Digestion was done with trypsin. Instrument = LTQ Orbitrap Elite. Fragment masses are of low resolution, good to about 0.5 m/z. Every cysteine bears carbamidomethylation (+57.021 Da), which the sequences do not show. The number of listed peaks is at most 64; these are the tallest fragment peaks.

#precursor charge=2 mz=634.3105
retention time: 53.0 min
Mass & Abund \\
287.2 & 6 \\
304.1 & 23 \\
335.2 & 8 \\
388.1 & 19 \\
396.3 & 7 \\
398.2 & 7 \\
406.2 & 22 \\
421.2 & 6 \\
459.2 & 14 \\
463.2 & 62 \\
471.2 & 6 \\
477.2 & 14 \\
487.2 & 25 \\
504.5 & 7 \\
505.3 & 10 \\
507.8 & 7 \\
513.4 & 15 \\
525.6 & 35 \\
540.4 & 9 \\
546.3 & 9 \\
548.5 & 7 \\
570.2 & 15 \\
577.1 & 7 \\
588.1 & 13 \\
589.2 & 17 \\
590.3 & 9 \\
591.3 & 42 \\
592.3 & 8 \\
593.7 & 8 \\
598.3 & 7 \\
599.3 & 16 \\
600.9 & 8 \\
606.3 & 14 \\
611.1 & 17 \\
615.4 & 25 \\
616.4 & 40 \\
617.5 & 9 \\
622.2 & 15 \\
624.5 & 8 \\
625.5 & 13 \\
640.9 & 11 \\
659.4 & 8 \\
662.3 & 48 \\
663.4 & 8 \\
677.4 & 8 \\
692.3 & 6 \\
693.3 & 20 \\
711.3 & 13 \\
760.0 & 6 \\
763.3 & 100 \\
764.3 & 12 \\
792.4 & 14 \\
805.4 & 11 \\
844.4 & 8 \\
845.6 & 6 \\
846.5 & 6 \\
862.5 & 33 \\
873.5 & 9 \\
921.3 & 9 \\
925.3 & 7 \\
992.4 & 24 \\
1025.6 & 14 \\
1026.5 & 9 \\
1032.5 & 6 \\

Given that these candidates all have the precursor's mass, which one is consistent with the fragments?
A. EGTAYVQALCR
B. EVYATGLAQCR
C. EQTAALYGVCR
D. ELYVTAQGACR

D, namely ELYVTAQGACR.

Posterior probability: 0.99
Assignments: 763.3 = y7, 463.2 = y4, 662.3 = y6, 591.3 = y5, 862.5 = y8, 487.2 = b4-H2O, 406.2 = y3 or b3, 388.1 = b3-H2O or y3-H2O, 513.4 = y9^2+, 477.2 = a4, 1025.6 = y9, 606.3 = b5, 625.5 = p-H2O^2+, 764.3 = y7 M+1, 805.4 = b7, 505.3 = b4, 1026.5 = y9 M+1, 335.2 = y2, 844.4 = b8-H2O or y8-H2O, 592.3 = y5 M+1, 659.4 = b6-H2O, 663.4 = y6 M+1, 677.4 = b6